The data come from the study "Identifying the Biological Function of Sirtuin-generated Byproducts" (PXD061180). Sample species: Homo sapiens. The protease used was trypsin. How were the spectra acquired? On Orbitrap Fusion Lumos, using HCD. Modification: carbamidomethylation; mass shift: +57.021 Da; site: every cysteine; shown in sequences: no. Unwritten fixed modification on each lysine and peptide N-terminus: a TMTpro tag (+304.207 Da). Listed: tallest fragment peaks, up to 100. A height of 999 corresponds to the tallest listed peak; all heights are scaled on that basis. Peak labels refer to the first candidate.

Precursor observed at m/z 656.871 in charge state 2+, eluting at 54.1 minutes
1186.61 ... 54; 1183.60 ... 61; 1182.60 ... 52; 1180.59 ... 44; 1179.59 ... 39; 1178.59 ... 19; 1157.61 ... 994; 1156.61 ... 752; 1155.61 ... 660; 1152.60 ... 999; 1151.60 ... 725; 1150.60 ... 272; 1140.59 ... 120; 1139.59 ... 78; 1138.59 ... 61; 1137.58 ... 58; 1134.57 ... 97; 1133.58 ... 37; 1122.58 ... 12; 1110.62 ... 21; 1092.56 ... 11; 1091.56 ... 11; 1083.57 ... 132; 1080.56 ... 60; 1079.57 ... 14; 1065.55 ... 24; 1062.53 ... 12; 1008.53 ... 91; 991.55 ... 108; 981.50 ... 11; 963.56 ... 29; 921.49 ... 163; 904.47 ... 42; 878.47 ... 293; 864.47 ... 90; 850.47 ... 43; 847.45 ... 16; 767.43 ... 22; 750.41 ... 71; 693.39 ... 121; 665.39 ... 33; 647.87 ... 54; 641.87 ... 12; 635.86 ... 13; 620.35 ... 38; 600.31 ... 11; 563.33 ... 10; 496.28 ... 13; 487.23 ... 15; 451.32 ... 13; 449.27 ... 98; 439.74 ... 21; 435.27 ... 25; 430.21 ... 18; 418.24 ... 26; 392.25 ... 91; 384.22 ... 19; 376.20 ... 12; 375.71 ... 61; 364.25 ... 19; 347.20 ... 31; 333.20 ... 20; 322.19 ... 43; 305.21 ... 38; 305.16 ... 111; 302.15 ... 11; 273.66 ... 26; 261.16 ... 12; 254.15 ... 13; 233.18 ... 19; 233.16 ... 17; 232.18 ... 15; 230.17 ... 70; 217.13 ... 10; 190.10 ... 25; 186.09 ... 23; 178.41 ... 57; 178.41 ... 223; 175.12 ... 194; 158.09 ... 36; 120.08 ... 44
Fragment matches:
b6	878.47
y1	175.12
y8	921.49
b4	693.39
y2-NH3	305.16
b7	991.55
b2	449.27
b1	392.25
y7	864.47
b5	750.41
parent-H2O(2+)	647.87
immonium F	120.08
y2	322.19
a6	850.47
y8-NH3	904.47
y5	620.35
tag ion	305.21
y1-NH3	158.09
a4	665.39
a7	963.56
y3-NH3	418.24
y3	435.27
a1	364.25
PFGQ internal	430.21
y7-NH3	847.45
GPF internal	302.15
y4	563.33
Match: SGPFGQIFR
Match probability: 0.50
Alternative assignments: SGPFGQLFR (0.50)
Leucine and isoleucine cannot be told apart here.